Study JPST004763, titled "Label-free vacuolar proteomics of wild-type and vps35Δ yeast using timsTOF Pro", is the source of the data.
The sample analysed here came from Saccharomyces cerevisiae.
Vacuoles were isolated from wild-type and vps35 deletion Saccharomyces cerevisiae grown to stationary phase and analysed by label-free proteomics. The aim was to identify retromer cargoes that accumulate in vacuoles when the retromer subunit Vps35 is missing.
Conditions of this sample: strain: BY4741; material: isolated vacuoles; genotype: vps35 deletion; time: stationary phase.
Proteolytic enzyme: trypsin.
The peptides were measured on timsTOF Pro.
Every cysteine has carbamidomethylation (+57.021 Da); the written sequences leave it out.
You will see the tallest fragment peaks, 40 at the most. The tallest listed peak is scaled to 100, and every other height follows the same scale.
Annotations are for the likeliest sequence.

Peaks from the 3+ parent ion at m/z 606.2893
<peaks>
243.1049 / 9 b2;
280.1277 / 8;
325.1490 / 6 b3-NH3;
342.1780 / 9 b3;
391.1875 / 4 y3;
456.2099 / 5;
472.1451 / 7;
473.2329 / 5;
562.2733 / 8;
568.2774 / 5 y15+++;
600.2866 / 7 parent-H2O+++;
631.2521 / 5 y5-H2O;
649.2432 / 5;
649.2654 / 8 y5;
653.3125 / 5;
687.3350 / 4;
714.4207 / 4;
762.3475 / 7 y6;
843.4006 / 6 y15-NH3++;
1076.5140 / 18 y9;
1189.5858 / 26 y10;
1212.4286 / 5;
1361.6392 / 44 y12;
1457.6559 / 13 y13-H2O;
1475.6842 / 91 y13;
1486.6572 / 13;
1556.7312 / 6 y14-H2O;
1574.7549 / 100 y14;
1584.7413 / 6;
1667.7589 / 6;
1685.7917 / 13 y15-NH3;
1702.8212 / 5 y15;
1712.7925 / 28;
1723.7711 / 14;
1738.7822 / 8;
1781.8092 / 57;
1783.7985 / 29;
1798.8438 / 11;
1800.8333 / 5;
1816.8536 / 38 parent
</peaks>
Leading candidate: NQVNGDLGEKLEEEDK
Confidence in the match: secure, 99%
Lower-ranked matches: none found
Elemental formula: C74H121N21O32
Monoisotopic mass: 1815.8487 Da
Protein: Endoplasmic reticulum chaperone BiP (KAR2, P16474)
Protein positions: 594-609
Stretches of unproven order: G5-D6, G8-K10, E14-K16